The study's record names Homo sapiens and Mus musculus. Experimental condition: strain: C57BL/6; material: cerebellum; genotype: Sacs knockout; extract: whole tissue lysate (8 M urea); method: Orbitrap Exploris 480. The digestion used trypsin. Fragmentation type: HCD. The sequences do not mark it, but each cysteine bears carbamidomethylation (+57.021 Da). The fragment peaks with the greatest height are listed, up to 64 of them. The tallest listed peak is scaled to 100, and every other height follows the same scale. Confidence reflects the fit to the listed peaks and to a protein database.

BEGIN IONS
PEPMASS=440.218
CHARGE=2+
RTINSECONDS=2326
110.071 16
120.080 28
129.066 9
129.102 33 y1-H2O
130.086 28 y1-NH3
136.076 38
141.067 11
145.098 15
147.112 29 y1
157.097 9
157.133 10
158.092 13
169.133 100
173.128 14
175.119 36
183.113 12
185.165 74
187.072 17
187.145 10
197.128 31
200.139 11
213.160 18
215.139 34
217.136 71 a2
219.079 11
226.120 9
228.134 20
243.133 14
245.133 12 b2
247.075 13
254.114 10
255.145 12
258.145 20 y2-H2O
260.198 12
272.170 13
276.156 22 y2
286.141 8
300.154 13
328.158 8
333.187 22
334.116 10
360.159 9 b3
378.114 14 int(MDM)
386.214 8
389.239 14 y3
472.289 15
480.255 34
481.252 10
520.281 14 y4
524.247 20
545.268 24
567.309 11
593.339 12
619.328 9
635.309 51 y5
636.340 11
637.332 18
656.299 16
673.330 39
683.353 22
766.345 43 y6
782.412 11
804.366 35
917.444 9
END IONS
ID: LMDMLEK
Confidence in the match: high
PTMs: none
Formula: C37H66N8O12S2
Theoretical neutral mass: 878.4242 Da
Backbone bonds with an ion: 6 of 6
Measured neutral mass: 878.421 Da
Order not fixed by the main ion series: none